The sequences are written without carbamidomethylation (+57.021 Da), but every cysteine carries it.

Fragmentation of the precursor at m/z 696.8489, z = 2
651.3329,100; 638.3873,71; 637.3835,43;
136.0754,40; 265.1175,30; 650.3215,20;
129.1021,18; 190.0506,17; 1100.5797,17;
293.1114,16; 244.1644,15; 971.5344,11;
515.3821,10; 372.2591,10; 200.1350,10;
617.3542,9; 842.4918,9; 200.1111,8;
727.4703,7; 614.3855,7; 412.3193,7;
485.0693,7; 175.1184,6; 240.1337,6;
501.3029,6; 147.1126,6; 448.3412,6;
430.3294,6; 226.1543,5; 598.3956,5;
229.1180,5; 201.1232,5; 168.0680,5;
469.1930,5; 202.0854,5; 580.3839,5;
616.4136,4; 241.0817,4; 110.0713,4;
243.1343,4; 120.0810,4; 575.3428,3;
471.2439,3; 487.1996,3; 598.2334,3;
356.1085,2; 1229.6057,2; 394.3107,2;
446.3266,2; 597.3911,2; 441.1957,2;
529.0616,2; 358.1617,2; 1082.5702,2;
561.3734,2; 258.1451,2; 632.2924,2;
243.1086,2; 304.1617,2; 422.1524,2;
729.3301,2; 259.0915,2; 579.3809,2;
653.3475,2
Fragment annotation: y1 = 147.11 | y2 = 244.16 | y3 = 372.26 | y4 = 501.30 | y5 = 614.39 | y6 = 727.47 | y7 = 842.49 | y8 = 971.53 | y9 = 1100.58 | y10 = 1229.61 | b2 = 293.11 | b3 = 422.15 | y1-H2O = 129.10 | y2-H2O = 226.15 | y9-H2O = 1082.57 | a2 = 265.12 | internal-EDL = 358.16 | internal-EDLL = 471.24 | internal-EEDL = 487.20 | immonium Y = 136.08
Assignment: YEEEDLLEKPK
Probability: 99%
Molecular formula: C62H97N13O23
Calculated mass: 1391.6820 Da
Precursor mass error: +0.9 ppm
Explained intensity: 34%
Bond coverage: 10 of 10
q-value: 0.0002
Protein match: UDP-glucuronosyltransferase 1-3 (LOC413043, A0A7M7MKM0)
Species: Apis mellifera
Measured neutral mass: 1391.683 Da

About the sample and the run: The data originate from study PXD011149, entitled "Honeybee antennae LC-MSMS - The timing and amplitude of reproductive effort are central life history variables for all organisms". Sample from Apis mellifera. The study asks why honey bees selected for royal jelly production raise far more queens, focusing on sensory differences in nurse bees. Antennal proteomes of nurse bees from unselected Italian bees and royal jelly bees (3 colonies each) were compared by label-free quantification. Digest: trypsin. For these measurements the instrument was Q Exactive.